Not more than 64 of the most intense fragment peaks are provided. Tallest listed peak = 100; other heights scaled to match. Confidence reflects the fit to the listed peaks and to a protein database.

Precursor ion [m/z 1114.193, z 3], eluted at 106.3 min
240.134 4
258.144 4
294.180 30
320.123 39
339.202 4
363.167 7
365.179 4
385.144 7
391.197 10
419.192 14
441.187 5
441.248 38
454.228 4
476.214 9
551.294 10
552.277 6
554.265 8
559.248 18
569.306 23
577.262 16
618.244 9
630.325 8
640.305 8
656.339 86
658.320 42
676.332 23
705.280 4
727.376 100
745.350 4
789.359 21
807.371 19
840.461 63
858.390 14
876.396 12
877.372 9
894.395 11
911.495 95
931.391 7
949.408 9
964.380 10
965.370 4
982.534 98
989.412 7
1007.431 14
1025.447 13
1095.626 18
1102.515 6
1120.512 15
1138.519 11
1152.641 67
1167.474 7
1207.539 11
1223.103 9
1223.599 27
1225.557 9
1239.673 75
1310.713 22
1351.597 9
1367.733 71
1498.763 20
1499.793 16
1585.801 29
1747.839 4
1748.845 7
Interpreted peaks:
| m/z | ion |
|---|---|
| 294.180 | y2 +FK |
| 441.248 | y3 +F |
| 569.306 | y4 +Q |
| 656.339 | y5 +S |
| 727.376 | y6 +A |
| 840.461 | y7 +L |
| 911.495 | y8 +A |
| 982.534 | y9 +A |
| 1095.626 | y10 +L |
| 1152.641 | y11 +G |
| 1239.673 | y12 +S |
| 1310.713 | y13 +A |
| 1367.733 | y14 +G |
| 1498.763 | y15 +M |
| 1585.801 | y16 +S |
| 320.123 | b3 +GFD |
| 419.192 | b4 +V |
| 476.214 | b5 +G |
| 577.262 | b6 +T |
| 676.332 | b7 +V |
| 807.371 | b8 +M |
| 894.395 | b9 +S |
| 1025.447 | b10 +M |
| 1138.519 | b11 +L |
| 1225.557 | b12 +S |
| 551.294 | y4-H2O |
| 552.277 | y4-NH3 |
| 559.248 | b6-H2O |
| 658.320 | b7-H2O |
| 789.359 | b8-H2O |
| 876.396 | b9-H2O |
| 1007.431 | b10-H2O |
| 1120.512 | b11-H2O |
| 1207.539 | b12-H2O |
| 1351.597 | b14-H2O |
| 391.197 | a4 |
| 240.134 | internal VGT-H2O |
| 258.144 | internal VGT |
| 363.167 | internal SQF |
Best hit: GFDVGTVMSMLSGSGGGSQSMGASGLAALASQFFK (confidence 99%)
Modified residues: none
Calculated monoisotopic mass: 3339.5574 Da
Bond coverage: 25 of 34
Taxon: Saccharomyces cerevisiae
Precursor neutral mass: 3339.557 Da
Order not fixed by the main ion series: G1-D3, G13-Q19, F34-K35

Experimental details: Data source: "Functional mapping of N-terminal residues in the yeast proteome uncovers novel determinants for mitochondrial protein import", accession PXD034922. Sampled organism(s): Saccharomyces cerevisiae. Peptides were produced with trypsin as the protease. Mass spectrometer: Q Exactive. Fragmentation method: HCD.